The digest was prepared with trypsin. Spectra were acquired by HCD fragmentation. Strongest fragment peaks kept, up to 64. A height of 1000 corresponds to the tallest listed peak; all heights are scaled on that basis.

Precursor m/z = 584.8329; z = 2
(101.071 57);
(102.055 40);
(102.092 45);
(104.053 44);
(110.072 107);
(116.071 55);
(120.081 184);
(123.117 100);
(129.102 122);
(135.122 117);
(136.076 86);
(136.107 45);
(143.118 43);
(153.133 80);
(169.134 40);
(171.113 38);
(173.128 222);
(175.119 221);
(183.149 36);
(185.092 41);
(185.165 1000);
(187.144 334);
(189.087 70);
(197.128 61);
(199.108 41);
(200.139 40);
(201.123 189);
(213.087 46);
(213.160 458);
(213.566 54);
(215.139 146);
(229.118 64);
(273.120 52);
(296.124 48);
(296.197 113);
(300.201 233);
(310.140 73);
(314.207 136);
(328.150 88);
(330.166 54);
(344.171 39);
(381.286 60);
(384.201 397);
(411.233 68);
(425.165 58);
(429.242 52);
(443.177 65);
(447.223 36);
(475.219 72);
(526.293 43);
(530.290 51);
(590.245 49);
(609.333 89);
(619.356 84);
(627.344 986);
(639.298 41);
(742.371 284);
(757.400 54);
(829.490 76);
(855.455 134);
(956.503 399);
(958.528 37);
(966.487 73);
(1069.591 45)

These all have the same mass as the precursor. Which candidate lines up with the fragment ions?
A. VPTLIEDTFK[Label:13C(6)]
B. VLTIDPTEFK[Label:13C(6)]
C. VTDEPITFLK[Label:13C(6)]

Which one? B, VLTIDPTEFK[Label:13C(6)].

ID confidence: almost certain
Ions assigned: 153.133 (y(1)) | 300.201 (y(2)) | 429.242 (y(3)) | 530.290 (y(4)) | 627.344 (y(5)) | 742.371 (y(6)) | 855.455 (y(7)) | 956.503 (y(8)) | 1069.591 (y(9)) | 213.160 (b(2)) | 314.207 (b(3)) | 135.122 (y(1)-18) | 136.107 (y(1)-17) | 411.233 (y(3)-18) | 609.333 (y(5)-18) | 526.293 (y(9)-18^2+) | 296.197 (b(3)-18) | 185.165 (a(2)) | 171.113 (int. PT-28) | 185.092 (int. DP-28) | 187.144 (int. LT-28) | 197.128 (int. LT-18) | 199.108 (int. PT) | 201.123 (int. ID-28) | 213.087 (int. DP) | 215.139 (int. LT) | 229.118 (int. ID) | 310.140 (int. PTE-18) | 328.150 (int. PTE) | 330.166 (int. TID) | 443.177 (int. DPTE) | 475.219 (int. PTEF) | 102.055 (imm(E)) | 120.081 (imm(F))